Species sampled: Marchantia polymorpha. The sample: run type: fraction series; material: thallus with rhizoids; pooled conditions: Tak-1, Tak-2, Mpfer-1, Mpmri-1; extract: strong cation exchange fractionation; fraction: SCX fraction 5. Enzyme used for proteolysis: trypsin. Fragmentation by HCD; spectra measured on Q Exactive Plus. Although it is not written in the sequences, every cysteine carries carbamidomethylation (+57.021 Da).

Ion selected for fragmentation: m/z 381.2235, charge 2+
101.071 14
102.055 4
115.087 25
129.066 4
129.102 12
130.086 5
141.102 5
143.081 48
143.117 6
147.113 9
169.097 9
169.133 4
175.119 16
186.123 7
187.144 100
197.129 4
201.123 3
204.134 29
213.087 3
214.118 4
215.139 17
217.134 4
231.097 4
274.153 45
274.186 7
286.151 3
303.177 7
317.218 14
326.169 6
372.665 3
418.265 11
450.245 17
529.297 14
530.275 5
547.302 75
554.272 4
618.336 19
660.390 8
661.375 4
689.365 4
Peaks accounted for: 147.113 y1 | 204.134 y2 | 317.218 y3 | 418.265 y4 | 547.302 y5 | 660.390 y6 | 215.139 b2 | 129.102 y1-H2O | 130.086 y1-NH3 | 186.123 y2-H2O | 201.123 y4-NH3++ | 529.297 y5-H2O | 197.129 b2-H2O | 326.169 b3-H2O | 187.144 a2 | 213.087 int ET-H2O | 231.097 int ET | 102.055 immonium E
Putative peptide: TLETIGK - 0.99
Monoisotopic mass: 760.4331 Da
Share of listed intensity explained: 56%
Cleavages seen: 6 of 6
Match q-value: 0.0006
Order not fixed by the main ion series: none